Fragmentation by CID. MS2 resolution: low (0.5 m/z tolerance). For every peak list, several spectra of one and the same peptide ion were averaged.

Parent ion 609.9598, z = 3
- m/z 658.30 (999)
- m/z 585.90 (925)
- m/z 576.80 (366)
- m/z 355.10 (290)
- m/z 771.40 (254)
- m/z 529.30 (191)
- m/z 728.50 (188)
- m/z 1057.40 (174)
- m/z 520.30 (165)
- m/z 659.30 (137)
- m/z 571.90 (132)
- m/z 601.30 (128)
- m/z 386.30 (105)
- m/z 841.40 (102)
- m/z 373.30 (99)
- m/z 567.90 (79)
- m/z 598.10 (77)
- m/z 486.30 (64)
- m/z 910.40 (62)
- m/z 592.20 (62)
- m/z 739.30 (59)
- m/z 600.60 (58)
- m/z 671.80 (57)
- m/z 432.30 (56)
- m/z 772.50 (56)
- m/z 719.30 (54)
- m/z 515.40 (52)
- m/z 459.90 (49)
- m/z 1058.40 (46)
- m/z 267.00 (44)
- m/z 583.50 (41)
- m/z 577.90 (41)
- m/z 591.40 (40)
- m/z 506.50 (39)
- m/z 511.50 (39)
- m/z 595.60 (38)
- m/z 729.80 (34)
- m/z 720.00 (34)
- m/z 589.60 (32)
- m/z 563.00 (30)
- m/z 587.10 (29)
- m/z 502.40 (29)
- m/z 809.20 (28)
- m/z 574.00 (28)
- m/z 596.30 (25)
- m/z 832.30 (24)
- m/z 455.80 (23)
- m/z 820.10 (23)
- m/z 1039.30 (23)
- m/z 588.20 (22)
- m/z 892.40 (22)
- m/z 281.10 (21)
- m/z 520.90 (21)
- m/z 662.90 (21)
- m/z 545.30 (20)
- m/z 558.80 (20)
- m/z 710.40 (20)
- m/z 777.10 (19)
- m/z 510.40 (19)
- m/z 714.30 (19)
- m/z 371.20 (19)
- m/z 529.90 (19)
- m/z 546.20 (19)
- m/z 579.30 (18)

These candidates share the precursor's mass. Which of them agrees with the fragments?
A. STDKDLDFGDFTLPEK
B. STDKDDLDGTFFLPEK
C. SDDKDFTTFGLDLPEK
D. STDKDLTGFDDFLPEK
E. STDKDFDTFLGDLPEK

Candidate E, STDKDFDTFLGDLPEK. The matched b and y ions number 9 for A, 10 for B, 19 for C, 9 for D and 21 for E.

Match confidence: 99%
Peaks accounted for: 355.10: y3-H2O; 373.30: y3; 386.30: y7++; 432.30: b4; 455.80: b8++; 459.90: y8++; 486.30: y4; 520.30: b9-H2O++; 529.30: b9++ or b5-H2O; 567.90: y10++; 576.80: b10-H2O++; 585.90: b10++; 601.30: y5; 658.30: y6; 659.30: y6 13C; 671.80: b12++; 728.50: b13++; 771.40: y7; 772.50: y7 13C; 841.40: b15++; 892.40: b8-H2O; 910.40: b8; 1057.40: b9; 1058.40: b9 13C